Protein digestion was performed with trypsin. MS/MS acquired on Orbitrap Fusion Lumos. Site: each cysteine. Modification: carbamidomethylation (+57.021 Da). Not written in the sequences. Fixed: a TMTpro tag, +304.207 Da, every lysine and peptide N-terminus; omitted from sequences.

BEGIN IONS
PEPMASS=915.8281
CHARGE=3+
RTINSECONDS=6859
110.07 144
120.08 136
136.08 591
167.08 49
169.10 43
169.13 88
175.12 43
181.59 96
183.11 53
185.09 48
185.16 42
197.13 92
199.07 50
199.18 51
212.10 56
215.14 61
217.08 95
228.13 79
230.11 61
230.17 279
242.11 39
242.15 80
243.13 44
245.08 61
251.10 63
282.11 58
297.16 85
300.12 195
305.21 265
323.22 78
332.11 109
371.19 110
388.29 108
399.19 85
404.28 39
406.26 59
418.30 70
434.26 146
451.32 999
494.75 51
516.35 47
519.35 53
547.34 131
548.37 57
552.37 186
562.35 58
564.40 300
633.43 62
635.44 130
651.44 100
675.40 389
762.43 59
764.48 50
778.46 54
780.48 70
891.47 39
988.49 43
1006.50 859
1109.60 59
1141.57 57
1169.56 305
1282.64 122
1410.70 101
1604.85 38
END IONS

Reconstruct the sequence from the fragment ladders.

Converting the precursor at m/z 915.8281 (3+) to neutral mass gives 2744.462 Da.

We read the y series from the C-terminus, starting from water plus a proton (19.018):
y1 451.32: +432.30 = K(+304.21)
y2 564.40: +113.08 = L/I
y3 635.44: +71.04 = A
y4 764.48: +129.04 = E
y(n) 1109.60: +345.12 = a gap (residues unknown)
End of the y ladder to MH+: 1635.87 = a gap (residues unknown)

b series, reading in from the N-terminus, initial value a proton (1.007):
b1 434.26: +433.25 = E with the terminal +304.21
b2 547.34: +113.08 = L/I
b3 675.40: +128.06 = Q
b4 762.43: +87.03 = S
b5 891.47: +129.04 = E
b6 1006.50: +115.03 = D
b7 1169.56: +163.06 = Y
b8 1282.64: +113.08 = L/I
b9 1410.70: +128.06 = Q

Across the two ladders, b 1410.70 to the complement of y 1109.60: 226.18 = perhaps L/I + L/I

Sequence with mass gaps: ELQSEDYLQ(226.18 Da)(345.12 Da)EALK. L stands for leucine or isoleucine, which have the same mass.

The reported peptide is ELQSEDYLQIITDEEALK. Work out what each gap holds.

- II: calculated 226.168, observed 226.18
- TDE: calculated 345.117, observed 345.12
The whole peptide comes to 2744.462 Da, against 2744.462 measured.

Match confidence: 0.99
Fragment assignments:
ion	m/z
y1	451.32
y2	564.40
y3	635.44
y4	764.48
y7	1109.60
b1	434.26
b2	547.34
b3	675.40
b4	762.43
b5	891.47
b6	1006.50
b7	1169.56
b8	1282.64
b9	1410.70
b6-H2O	988.49
a1	406.26
a2	519.35
a7	1141.57
IT-H2O internal	197.13
SE-H2O internal	199.07
IT internal	215.14
SE internal	217.08
LQ internal	242.15
ED internal	245.08
SED internal	332.11
imm Y	136.08
intact tag	305.21